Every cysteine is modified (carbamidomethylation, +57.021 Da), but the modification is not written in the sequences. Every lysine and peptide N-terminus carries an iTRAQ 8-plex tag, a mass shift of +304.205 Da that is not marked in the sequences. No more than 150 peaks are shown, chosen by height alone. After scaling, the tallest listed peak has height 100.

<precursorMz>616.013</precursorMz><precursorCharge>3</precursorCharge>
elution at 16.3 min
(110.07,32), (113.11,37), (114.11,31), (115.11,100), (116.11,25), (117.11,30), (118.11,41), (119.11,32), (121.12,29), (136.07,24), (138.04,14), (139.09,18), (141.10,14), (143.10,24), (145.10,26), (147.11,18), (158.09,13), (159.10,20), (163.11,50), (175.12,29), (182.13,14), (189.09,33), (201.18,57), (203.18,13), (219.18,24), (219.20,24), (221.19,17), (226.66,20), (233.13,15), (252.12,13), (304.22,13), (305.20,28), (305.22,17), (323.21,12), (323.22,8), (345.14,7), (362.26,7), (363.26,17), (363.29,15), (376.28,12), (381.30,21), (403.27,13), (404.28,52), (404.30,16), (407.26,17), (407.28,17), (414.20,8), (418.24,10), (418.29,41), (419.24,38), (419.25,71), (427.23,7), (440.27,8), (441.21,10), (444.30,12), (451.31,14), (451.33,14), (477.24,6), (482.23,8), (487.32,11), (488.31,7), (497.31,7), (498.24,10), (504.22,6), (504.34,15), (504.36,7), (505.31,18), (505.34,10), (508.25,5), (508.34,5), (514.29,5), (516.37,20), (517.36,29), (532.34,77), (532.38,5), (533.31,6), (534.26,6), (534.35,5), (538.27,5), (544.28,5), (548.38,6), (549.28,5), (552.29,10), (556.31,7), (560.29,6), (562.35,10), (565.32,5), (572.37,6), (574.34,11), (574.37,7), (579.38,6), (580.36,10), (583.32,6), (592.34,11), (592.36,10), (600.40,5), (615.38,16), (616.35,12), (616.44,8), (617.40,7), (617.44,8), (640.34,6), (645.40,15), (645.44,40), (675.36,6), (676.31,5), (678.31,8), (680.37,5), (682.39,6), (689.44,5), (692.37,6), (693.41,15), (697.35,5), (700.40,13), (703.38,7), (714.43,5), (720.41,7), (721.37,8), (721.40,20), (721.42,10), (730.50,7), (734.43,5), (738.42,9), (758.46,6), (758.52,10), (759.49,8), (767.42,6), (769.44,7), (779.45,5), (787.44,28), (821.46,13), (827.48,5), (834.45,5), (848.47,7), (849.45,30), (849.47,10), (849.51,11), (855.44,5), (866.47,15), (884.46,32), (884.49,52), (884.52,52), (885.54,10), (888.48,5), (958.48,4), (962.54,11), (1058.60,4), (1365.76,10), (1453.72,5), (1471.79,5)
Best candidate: ISSEQLPSQQGIVR (90%)
Modified residues: only the fixed ones | Elemental formula: C72[13C]7H136N23[15N]O26 | Theoretical neutral mass: 1845.0263 Da | Share of listed intensity explained: 26% | Cleavages seen: 8 of 13 | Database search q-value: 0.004 | Measured neutral mass: 1845.017 Da
Peak assignments: [(113.11, "reporter ion"), (114.11, "reporter ion"), (115.11, "reporter ion"), (116.11, "reporter ion"), (117.11, "reporter ion"), (118.11, "reporter ion"), (119.11, "reporter ion"), (121.12, "reporter ion"), (158.09, "y1-NH3"), (175.12, "y1"), (418.29, "b1"), (487.32, "b2-H2O"), (574.34, "b3-H2O"), (592.36, "b3"), (700.40, "y6"), (703.38, "b4-H2O"), (721.40, "b4"), (769.44, "y7-H2O"), (787.44, "y7"), (821.46, "a5"), (849.47, "b5"), (866.47, "y8-H2O"), (884.49, "y8"), (962.54, "b6")]

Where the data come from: Sample organism: Arachis hypogaea. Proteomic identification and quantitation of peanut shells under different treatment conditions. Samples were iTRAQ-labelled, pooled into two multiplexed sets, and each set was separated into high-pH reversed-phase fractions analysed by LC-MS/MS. Recorded for this sample: run type: fraction series; material: shell; extract: high-pH reversed-phase peptide fraction; itraq channels: mixed treatment conditions. enzyme=trypsin. Mass spectrometer: TripleTOF 5600.